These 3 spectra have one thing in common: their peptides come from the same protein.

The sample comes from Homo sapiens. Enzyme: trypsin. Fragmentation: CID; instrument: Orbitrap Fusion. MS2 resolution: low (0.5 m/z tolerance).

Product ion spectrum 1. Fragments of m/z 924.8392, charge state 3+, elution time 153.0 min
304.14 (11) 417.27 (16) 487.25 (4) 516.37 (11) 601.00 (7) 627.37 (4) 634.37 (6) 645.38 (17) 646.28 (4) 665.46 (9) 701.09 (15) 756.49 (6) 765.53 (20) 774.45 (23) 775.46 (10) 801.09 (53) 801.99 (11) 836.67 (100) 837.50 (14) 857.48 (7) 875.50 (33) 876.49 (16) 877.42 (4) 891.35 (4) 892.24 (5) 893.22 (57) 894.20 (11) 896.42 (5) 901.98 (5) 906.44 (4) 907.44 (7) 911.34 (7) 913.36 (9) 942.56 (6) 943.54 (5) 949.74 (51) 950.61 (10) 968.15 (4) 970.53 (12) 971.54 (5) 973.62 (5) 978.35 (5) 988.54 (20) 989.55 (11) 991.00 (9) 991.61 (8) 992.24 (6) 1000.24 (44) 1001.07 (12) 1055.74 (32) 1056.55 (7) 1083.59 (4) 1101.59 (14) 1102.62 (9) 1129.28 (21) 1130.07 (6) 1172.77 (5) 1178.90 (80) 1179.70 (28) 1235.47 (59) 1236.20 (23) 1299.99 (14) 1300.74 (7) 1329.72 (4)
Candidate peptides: {"(tmtpro)-VTEPLEQVEAEAALLTEEVLER": "99%"}
What each peak is: 304.14 y2+, 417.27 y3+, 516.37 y4+, 645.38 y5+, 774.45 y6+, 875.50 y7+, 988.54 y8+, 1172.77 y10+, 634.37 b3+, 973.62 b6+, 1329.72 b9+, 665.46 b9++, 701.09 b10++, 765.53 b11++, 801.09 b12++, 893.22 b14++, 949.74 b15++, 1000.24 b16++, 1129.28 b18++, 1178.90 b19++, 1235.47 b20++, 1299.99 b21++, 627.37 y5-H2O+, 857.48 y7-H2O+, 970.53 y8-H2O+, 991.00 b16-H2O++, 1055.74 b17-H2O++, 836.67 y15++ or b13++, 1101.59 y9+ or b7+, 646.28 y5+ isotope, 775.46 y6+ isotope, 876.49 y7+ isotope, 989.55 y8+ isotope

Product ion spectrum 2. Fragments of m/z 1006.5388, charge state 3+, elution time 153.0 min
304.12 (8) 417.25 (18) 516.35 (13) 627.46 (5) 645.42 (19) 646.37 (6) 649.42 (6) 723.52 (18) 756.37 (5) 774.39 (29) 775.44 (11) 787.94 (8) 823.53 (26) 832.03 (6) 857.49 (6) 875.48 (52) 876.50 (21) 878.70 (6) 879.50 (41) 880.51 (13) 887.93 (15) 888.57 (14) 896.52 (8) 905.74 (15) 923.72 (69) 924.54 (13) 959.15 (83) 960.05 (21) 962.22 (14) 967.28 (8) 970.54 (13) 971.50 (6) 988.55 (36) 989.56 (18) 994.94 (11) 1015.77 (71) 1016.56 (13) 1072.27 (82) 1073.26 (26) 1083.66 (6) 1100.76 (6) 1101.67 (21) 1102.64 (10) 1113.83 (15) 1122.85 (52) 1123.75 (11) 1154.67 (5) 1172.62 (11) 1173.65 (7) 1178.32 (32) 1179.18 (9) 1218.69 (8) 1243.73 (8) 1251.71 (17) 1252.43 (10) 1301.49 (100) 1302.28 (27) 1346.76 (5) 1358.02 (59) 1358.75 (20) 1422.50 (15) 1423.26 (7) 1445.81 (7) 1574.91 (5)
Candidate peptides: {"(tmtpro)-SASVTEPLEQVEAEAALLTEEVLER": "99%"}
What each peak is: 304.12 y2+, 417.25 y3+, 516.35 y4+, 645.42 y5+, 774.39 y6+, 875.48 y7+, 988.55 y8+, 1101.67 y9+, 1172.62 y10+, 1243.73 y11+, 649.42 b4+, 879.50 b6+, 1218.69 b9+, 1346.76 b10+, 1445.81 b11+, 723.52 b11++, 1574.91 b12+, 787.94 b12++, 823.53 b13++, 887.93 b14++, 923.72 b15++, 959.15 b16++, 1015.77 b17++, 1072.27 b18++, 1122.85 b19++, 1251.71 b21++, 1301.49 b22++, 1358.02 b23++, 1422.50 b24++, 627.46 y5-H2O+, 756.37 y6-H2O+, 857.49 y7-H2O+, 970.54 y8-H2O+, 1083.66 y9-H2O+, 1154.67 y10-H2O+, 1113.83 b19-H2O++, 1178.32 b20-H2O++, 646.37 y5+ isotope, 775.44 y6+ isotope, 876.50 y7+ isotope, 880.51 b6+ isotope, 989.56 y8+ isotope, 1102.64 y9+ isotope, 1173.65 y10+ isotope

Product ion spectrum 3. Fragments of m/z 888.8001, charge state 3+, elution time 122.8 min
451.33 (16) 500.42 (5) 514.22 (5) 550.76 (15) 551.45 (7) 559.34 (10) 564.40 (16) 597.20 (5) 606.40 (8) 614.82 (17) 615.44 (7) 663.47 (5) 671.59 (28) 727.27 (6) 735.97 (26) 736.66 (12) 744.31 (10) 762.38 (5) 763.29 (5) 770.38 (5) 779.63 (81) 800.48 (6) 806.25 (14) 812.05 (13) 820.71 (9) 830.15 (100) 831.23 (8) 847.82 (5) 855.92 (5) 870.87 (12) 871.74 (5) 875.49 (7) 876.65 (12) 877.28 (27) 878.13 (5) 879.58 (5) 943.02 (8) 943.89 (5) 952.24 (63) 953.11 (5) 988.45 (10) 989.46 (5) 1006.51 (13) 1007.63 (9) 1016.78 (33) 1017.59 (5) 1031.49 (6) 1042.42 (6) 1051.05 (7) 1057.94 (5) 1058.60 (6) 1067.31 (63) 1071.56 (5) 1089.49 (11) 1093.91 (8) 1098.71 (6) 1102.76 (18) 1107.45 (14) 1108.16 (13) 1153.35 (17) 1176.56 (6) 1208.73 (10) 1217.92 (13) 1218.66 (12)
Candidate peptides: {"TEETATEMLTSELQTQAHVIK(tmtpro)": "99%"}
What each peak is: 451.33 y1+, 564.40 y2+, 663.47 y3+, 800.48 y4+, 500.42 y6++, 550.76 y7++, 614.82 y8++, 671.59 y9++, 735.97 y10++, 779.63 y11++, 830.15 y12++, 952.24 y14++, 1016.78 y15++, 1067.31 y16++, 1102.76 y17++, 1153.35 y18++, 1217.92 y19++, 762.38 b7+, 1006.51 b9+, 1051.05 b19++, 1208.73 y19-H2O++, 744.31 b7-H2O+, 988.45 b9-H2O+, 1089.49 b10-H2O+, 1176.56 b11-H2O+, 1107.45 b10+ or b20++, 989.46 b9-H2O+ isotope, 1007.63 b9+ isotope

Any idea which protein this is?
A-kinase anchor protein 12 (AKAP12, Q02952).